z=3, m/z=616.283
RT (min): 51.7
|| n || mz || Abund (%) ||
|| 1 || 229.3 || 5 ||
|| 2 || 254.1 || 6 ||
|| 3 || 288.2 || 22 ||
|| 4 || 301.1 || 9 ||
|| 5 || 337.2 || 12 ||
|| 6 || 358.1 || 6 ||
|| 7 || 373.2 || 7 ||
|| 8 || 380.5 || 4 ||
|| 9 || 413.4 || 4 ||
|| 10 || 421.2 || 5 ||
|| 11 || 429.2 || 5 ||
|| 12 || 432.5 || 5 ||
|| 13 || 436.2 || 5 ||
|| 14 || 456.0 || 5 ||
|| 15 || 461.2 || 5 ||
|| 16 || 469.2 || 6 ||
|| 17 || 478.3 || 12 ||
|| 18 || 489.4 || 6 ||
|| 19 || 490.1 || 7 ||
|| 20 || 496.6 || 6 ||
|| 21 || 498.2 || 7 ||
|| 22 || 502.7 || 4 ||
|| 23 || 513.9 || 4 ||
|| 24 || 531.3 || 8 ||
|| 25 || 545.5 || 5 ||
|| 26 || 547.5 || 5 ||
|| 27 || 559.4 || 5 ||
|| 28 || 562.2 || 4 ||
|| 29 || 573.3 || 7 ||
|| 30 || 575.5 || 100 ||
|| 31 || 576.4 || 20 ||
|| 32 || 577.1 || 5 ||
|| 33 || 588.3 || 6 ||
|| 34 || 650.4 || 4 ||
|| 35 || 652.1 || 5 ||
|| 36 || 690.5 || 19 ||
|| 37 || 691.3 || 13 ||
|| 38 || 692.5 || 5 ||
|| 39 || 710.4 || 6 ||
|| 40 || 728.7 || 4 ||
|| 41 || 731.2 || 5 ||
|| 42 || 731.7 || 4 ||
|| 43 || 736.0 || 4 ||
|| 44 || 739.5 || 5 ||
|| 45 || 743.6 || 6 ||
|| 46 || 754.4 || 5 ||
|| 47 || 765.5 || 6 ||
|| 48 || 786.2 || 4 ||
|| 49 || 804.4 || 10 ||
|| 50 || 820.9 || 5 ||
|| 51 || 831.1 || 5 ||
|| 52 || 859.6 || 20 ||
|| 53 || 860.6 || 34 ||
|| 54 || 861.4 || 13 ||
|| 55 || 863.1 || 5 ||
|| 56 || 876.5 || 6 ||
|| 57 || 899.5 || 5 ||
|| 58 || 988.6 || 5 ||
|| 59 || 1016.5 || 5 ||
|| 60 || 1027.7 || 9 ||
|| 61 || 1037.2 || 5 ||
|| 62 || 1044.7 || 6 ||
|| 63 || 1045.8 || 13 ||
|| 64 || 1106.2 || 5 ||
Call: WPFQGGGEQGLDPSSER, 99%
Chemical formula: C80H115N23O28 | Stretches of unproven order: P2-E8, S14-R17
Fragment annotation:
  288.2 y5^2
  413.4 b3-18
  478.3 y4
  575.5 y5
  576.4 y5 13C
  690.5 y6
  831.1 y16^2
  859.6 b8
  860.6 y8
  861.4 y8 13C
  988.6 y9
  1044.7 b10

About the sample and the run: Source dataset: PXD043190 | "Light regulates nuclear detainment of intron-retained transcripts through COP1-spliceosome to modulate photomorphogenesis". Species of origin: Arabidopsis thaliana. Conditions of this sample: genotype: DCS4 overexpression (Flag tag); treatment: immunoprecipitation bait DCS4 (Flag tag). Enzyme used for proteolysis: trypsin. MS/MS on Orbitrap Fusion, fragmentation by HCD. Fragment m/z values are accurate only to about 0.5.